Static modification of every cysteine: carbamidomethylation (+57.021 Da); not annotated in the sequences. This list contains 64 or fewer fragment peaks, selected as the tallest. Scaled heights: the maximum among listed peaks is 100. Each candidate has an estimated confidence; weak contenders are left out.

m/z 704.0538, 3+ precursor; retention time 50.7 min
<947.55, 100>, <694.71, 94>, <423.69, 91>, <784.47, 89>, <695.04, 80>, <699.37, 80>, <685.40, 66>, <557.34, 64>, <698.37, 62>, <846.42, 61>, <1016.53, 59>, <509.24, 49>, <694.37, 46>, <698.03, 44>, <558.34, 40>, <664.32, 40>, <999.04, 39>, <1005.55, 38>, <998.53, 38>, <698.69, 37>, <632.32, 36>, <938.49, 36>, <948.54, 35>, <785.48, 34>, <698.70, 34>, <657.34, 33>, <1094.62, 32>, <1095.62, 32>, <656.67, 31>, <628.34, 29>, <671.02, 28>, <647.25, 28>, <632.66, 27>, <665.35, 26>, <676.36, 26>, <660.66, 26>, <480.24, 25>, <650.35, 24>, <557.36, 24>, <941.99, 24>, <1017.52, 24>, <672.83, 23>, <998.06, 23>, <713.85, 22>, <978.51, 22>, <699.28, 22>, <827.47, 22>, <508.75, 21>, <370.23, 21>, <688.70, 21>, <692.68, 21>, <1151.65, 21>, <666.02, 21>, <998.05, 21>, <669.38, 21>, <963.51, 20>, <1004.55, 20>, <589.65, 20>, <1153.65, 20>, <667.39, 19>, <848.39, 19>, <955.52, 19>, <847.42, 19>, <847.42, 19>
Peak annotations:
mz,ion
947.55,y8
423.69,b8(2+)
784.47,y7
699.37,b7
685.40,y6
557.34,y5
698.37,precursor-18(3+)
846.42,b8
1016.53,b10
509.24,b10(2+)
664.32,b12(2+)
948.54,y8 iso1
785.48,y7 iso1
1094.62,y9
628.34,b6
480.24,b9(2+)
1017.52,b10 iso1
713.85,b13(2+)
370.23,a4
1151.65,y10
667.39,y6-18
847.42,b8 iso1
Hits:
1. GRLAMVAM(ox)LGFYVQPLVTK (80%)
2. GRLAM(ox)VAMLGFYVQPLVTK (15%)
Measured neutral mass: 2109.140 Da

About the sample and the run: Biological source: Euglena gracilis. Proteolysis was carried out with trypsin. MS2 resolution: low (0.5 m/z tolerance).